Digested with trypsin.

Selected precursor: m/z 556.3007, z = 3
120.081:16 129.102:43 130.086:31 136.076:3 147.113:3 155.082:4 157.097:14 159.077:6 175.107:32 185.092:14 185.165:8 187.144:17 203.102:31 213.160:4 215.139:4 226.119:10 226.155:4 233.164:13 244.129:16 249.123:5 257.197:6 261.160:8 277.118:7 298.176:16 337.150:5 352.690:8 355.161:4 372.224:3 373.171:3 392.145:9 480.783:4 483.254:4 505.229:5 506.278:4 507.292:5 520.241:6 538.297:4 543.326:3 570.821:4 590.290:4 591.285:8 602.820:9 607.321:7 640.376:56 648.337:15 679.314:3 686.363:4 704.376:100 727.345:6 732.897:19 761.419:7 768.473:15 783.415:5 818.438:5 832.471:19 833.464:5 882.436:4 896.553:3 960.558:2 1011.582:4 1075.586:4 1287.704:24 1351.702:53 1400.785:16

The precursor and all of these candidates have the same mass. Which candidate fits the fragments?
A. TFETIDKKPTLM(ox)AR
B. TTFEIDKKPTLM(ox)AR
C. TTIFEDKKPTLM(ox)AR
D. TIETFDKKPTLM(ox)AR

C
The b and y ion matches total 11 for A, 12 for B, 14 for C and 11 for D.

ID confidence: 99%
Peak annotations: 506.278: y4, 607.321: y5, 704.376: y6, 352.690: y6++, 832.471: y7, 960.558: y8, 480.783: y8++, 1075.586: y9, 538.297: y9++, 602.820: y10++, 1351.702: y11, 732.897: y12++, 783.415: y13++, 203.102: b2, 543.326: y5-CH4SO, 590.290: y5-NH3, 640.376: y6-CH4SO, 686.363: y6-H2O, 768.473: y7-CH4SO, 570.821: y10-CH4SO++, 1287.704: y11-CH4SO, 1400.785: y12-CH4SO, 185.092: b2-H2O, 298.176: b3-H2O, 175.107: a2, 187.144: int TI-CO, 215.139: int TI, 226.155: int KP, 233.164: int IF-CO, 244.129: int DK, 249.123: int FE-CO, 257.197: int KK, 261.160: int IF, 277.118: int FE, 355.161: int EDK-H2O, 372.224: int DKK, 373.171: int EDK, 392.145: int FED, 505.229: int IFED, 520.241: int FEDK, 120.081: imm F